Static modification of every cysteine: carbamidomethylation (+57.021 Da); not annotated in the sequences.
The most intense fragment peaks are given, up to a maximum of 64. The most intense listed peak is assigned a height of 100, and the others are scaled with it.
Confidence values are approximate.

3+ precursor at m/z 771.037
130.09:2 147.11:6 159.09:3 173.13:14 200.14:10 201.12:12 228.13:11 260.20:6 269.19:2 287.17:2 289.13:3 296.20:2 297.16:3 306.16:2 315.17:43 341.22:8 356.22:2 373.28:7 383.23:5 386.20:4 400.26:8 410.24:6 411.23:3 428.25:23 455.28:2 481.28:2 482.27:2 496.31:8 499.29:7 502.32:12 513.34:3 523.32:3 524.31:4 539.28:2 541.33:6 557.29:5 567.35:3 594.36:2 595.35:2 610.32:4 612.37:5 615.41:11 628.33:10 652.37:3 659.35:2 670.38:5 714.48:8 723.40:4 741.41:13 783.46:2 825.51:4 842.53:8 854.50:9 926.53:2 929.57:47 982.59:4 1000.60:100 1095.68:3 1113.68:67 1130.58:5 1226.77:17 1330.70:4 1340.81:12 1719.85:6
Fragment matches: 147.11 -> y1, 659.35 -> y5, 1130.58 -> y9, 1330.70 -> y11, 1719.85 -> y14, 130.09 -> y1-17, 306.16 -> a2, 159.09 -> immonium W
Best candidate: WFEEPYESLTELQHLFDK (fair)

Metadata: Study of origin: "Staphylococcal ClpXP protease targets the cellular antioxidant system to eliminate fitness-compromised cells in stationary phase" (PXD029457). Biological source: Staphylococcus aureus. The peptides result from digestion with trypsin. Recorded on Orbitrap Fusion Lumos.